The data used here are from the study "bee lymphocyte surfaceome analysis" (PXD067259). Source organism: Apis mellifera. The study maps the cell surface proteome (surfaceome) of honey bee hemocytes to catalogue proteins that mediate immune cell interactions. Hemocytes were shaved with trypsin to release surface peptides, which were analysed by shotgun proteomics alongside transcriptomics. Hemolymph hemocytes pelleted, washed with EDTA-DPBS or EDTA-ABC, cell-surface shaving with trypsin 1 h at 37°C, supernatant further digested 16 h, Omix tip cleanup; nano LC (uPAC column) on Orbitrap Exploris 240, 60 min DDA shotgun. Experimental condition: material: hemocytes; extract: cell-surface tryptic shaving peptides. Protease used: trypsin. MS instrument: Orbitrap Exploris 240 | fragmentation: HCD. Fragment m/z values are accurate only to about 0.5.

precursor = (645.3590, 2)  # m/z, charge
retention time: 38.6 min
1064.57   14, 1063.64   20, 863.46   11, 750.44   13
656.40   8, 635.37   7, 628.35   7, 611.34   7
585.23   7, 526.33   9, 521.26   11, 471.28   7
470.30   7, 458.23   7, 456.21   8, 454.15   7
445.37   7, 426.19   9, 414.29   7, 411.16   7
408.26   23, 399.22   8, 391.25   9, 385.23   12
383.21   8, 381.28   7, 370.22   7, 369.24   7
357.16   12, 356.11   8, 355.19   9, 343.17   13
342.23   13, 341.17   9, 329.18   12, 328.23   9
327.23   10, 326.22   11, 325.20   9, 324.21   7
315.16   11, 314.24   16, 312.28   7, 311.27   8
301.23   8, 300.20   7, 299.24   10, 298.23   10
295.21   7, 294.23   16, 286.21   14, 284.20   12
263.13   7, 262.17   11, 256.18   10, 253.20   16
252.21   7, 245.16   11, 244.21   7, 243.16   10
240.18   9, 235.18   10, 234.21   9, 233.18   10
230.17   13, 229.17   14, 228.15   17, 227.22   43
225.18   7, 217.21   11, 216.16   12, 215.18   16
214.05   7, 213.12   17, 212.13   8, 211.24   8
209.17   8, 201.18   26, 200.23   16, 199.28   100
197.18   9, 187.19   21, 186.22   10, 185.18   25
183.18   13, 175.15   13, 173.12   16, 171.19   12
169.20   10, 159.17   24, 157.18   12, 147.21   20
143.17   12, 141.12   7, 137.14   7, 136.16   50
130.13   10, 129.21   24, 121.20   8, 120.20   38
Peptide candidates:
1. LIAEIDNLNFK | 0.99
PTMs: none | Calculated mass: 1288.7027 Da | Precursor error: +0.6 ppm | Explained intensity: 27% | Cleavages seen: 9 of 10 | Taxon: Apis mellifera | Observed mass: 1288.703 Da | Residues the ladder does not order: none
Fragment ions:
a(2)	199.28
b(2)	227.22
Imm-F	120.20
y(3)	408.26
y(1)	147.21
y(9)	1063.64
y(2)	294.23
y(9) isotope	1064.57
y(6)	750.44
y(7)	863.46
y(4)	521.26
b(3)	298.23
y(3)-NH3	391.25
a(4)	399.22
b(2)-H2O	209.17
y(5)	635.37